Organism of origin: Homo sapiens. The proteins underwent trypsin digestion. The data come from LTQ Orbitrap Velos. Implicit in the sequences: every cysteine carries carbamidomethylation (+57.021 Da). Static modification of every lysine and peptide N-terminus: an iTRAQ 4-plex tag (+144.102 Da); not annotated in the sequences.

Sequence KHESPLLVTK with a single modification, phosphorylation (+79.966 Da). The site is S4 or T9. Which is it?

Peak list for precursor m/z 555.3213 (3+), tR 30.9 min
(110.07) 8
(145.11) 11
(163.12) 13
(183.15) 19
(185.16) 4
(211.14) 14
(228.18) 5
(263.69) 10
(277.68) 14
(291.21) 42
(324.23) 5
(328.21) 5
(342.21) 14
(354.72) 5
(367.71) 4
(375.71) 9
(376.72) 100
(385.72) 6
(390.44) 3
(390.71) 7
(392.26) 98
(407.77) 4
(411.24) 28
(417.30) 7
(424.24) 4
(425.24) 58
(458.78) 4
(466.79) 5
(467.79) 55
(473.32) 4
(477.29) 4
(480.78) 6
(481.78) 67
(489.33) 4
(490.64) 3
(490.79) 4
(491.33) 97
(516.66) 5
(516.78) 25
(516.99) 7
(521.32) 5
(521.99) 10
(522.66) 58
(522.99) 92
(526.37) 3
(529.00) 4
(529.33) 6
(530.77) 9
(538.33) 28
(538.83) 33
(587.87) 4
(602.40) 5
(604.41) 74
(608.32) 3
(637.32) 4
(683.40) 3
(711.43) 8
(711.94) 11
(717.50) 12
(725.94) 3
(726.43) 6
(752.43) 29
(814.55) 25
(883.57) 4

For y2 at 392.26, y3 at 491.33 and y4 at 604.41, S4 gives a match and placement on T9 gives none. Modified at S4: KHES(+79.97)PLLVTK.

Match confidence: almost certain, 99%
Explained peaks: 110.07 = Imm-H, 145.11 = whole tag, 183.15 = PL-CO internal, 211.14 = PL internal, 277.68 = b2 2+, 291.21 = y1, 324.23 = PLL internal, 342.21 = b3 2+, 376.72 = b4-H3PO4 2+, 392.26 = y2, 407.77 = y6 2+, 417.30 = b1, 425.24 = b5-H3PO4 2+, 473.32 = y3-H2O, 481.78 = b6-H3PO4 2+, 491.33 = y3, 522.66 = precursor-H3PO4 3+, 522.99 = precursor-H3PO4 3+ 13C, 526.37 = a2, 530.77 = b6 2+, 538.33 = b7-H3PO4 2+, 538.83 = b7-H3PO4 2+ 13C, 604.41 = y4, 683.40 = b3, 717.50 = y5, 752.43 = b4-H3PO4, 814.55 = y6, 883.57 = y7-H3PO4